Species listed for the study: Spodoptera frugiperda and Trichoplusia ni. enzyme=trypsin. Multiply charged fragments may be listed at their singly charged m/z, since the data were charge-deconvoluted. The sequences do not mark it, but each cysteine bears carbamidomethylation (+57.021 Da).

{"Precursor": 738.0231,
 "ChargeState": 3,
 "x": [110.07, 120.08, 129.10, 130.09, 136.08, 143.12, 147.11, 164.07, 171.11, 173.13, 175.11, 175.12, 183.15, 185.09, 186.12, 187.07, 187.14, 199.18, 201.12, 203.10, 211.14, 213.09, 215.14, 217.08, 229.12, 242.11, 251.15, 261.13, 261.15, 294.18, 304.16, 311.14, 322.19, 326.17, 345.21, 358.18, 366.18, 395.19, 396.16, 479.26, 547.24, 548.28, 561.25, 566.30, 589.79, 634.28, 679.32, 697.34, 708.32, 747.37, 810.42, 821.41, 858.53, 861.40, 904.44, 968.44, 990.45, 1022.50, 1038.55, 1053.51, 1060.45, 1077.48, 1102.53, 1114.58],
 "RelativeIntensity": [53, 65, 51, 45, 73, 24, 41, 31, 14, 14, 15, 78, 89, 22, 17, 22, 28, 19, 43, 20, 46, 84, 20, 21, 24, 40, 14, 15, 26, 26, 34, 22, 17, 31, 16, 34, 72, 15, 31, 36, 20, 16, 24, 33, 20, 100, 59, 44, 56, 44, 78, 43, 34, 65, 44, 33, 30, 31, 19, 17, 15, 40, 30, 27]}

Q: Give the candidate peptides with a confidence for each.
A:
1) DIHLSMLPDLSENLSNEER	high, 99%

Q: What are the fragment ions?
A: 110.07 = immonium H; 175.12 = y1; 201.12 = a2; 229.12 = b2; 304.16 = y2; 326.17 = int(LPD); 366.18 = b3; 479.26 = b4; 547.24 = y4; 548.28 = b5-H2O; 566.30 = b5; 634.28 = y5; 679.32 = b6-H2O; 697.34 = b6; 747.37 = y6; 810.42 = b7; 861.40 = y7; 990.45 = y8; 1022.50 = b9; 1060.45 = y9-NH3; 1077.48 = y9

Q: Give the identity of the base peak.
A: m/z 634.28 is identified as y5, representing the last 5 residues (SNEER), charge 1+.

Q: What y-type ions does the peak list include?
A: y1, y2, y4, y5, y6, y7, y8 and y9.